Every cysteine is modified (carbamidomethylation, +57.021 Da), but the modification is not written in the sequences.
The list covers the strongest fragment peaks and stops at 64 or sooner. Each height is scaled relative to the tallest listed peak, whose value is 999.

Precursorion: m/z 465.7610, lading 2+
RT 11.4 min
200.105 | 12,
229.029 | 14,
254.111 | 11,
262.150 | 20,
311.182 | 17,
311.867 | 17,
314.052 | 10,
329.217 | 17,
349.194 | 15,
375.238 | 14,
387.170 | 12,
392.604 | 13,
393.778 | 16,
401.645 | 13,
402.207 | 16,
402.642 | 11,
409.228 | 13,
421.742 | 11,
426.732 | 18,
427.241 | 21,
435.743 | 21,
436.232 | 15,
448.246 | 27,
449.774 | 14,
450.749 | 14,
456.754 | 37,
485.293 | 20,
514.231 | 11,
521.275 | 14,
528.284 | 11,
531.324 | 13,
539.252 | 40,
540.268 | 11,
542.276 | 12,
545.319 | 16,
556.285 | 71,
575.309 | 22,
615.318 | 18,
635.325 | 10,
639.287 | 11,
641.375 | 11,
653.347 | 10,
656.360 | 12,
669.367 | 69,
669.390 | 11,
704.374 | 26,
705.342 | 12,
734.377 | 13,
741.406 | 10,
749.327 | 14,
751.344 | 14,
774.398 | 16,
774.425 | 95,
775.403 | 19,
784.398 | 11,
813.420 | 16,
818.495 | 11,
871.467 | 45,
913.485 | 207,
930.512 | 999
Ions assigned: 262.150 (y2 +SR); 375.238 (y3 +I); 575.309 (y5 +AE); 774.398 (y7 +AQ); 427.241 (b4); 556.285 (b5 +E); 669.367 (b6 +I); 409.228 (b4-H2O); 539.252 (b5-NH3); 641.375 (a6); 456.754 (prec-H2O²⁺); 930.512 (prec)
Best match: RAQAEISR
Assignment confidence: 90%
Modifications: none | Molecular formula: C37H67N15O13 | Monoisotopic mass: 929.5043 Da | Precursor mass error: +3.4 ppm | Explained intensity: 57% | Taxon: Caulobacter vibrioides

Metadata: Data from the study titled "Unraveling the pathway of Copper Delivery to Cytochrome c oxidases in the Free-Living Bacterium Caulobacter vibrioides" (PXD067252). Taxon: Caulobacter vibrioides NA1000. Conditions of this sample: strain: NA1000; material: whole cells. Digestion protease: trypsin. Tandem mass spectra were obtained on timsTOF Pro.